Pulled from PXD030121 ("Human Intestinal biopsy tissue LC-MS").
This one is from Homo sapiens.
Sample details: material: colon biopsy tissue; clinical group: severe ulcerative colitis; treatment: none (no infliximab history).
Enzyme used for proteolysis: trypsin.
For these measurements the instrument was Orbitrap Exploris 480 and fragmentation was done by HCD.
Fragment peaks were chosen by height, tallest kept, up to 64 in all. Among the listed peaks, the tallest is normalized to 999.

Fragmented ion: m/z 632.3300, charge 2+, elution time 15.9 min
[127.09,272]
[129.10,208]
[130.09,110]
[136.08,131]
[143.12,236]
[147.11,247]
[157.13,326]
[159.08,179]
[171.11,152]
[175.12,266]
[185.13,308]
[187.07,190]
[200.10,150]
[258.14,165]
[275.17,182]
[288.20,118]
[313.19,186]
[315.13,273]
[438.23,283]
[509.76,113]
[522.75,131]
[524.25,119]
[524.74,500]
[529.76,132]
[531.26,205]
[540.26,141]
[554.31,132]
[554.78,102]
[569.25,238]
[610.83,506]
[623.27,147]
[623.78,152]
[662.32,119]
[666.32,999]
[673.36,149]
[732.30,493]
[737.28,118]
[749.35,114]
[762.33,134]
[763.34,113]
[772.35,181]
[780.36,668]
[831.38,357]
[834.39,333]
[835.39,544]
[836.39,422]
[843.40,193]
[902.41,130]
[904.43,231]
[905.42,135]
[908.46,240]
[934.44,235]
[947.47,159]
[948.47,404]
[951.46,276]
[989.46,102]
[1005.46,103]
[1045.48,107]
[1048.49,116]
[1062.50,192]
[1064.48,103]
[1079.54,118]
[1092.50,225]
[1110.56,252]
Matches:
- LAQK[+43.0058]NPMYQK | probable
Calculated monoisotopic mass: 1262.6441 Da | Precursor mass error: +1.0 ppm | Bond coverage: 7 of 9 | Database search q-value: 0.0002 | Species: Homo sapiens | Neutral mass: 1262.645 Da | Stretches of unproven order: L1-A2, P6-M7
Fragment annotation: y1-H2O at 129.10, y1-NH3 at 130.09, Imm-Y at 136.08, y1 at 147.11, a2 at 157.13, b2 at 185.13, y2-NH3 at 258.14, y2 at 275.17, b3 at 313.19, y3 at 438.23, y8++ at 540.26, y5 at 666.32, y6-NH3 at 763.34, y6 at 780.36, y7-NH3 at 934.44, y7 at 951.46, y8-NH3 at 1062.50, y8 at 1079.54